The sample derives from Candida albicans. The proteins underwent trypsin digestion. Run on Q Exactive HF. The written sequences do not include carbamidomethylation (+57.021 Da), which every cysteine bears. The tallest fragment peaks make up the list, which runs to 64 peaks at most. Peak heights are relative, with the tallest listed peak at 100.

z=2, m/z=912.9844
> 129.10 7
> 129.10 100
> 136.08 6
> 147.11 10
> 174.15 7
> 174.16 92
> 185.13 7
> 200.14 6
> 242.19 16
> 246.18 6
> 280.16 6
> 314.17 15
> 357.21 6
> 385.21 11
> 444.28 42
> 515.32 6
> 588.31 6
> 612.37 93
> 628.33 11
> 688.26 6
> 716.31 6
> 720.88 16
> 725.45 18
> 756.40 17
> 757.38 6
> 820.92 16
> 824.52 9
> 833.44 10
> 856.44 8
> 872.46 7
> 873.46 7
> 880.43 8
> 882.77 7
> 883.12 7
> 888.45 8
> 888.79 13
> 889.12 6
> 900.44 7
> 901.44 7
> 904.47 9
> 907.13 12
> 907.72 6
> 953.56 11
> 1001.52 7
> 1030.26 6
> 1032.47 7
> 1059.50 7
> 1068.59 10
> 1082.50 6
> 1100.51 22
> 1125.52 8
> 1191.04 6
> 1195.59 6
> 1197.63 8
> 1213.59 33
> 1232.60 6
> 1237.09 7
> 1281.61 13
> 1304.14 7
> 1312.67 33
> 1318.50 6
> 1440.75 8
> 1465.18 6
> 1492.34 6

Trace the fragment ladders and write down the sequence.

Precursor at m/z 912.9844 and 2+, hence neutral mass 1823.954 Da.

Reading the y ions from the C-terminus, with water plus a proton (19.018) as the start:
y1 147.11: +128.09 = K
y2 246.18: +99.07 = V
y4 444.28: +198.10 = possibly P + T
y5 515.32: +71.04 = A
y6 612.37: +97.05 = P
y7 725.45: +113.08 = L/I
y8 824.52: +99.07 = V
y9 953.56: +129.04 = E
y10 1068.59: +115.03 = D
y11 1197.63: +129.04 = E
y12 1312.67: +115.04 = D
y13 1440.75: +128.08 = K
Delta (MH+ - last y): 384.21 = unidentified residues

b ladder, read from the N-terminal end, beginning with a proton (1.007):
b2 185.13: +184.12 = possibly A + L/I
b3 314.17: +129.04 = E
b4 385.21: +71.04 = A
b6 628.33: +243.12 = possibly D + K, or G + W, or R + S
b7 757.38: +129.05 = E
b? 1100.51: +343.13 = unidentified residues
b? 1213.59: +113.08 = L/I

That gives (184.12 Da)EAKDEDEVLPA(198.10 Da)VK; these steps do not settle the rest. L = Leu or Ile.

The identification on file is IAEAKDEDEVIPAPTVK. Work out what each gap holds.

IA accounts for the 184.12 gap (calc. 184.121).
PT accounts for the 198.10 gap (calc. 198.100).
Whole peptide: calculated 1823.952 Da, measured 1823.954.

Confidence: 99%
Fragment ions: 129.10 (y1-H2O); 147.11 (y1); 185.13 (b2); 200.14 (int(AK)); 246.18 (y2); 314.17 (b3); 357.21 (a4); 385.21 (b4); 444.28 (y4); 515.32 (y5); 612.37 (y6); 628.33 (b6); 720.88 (y13++); 725.45 (y7); 756.40 (y14++); 757.38 (b7); 820.92 (y15++); 824.52 (y8); 856.44 (y16++); 904.47 (parent-NH3++); 953.56 (y9); 1068.59 (y10); 1082.50 (b10-H2O); 1100.51 (b10); 1195.59 (b11-H2O); 1197.63 (y11); 1213.59 (b11); 1312.67 (y12); 1440.75 (y13)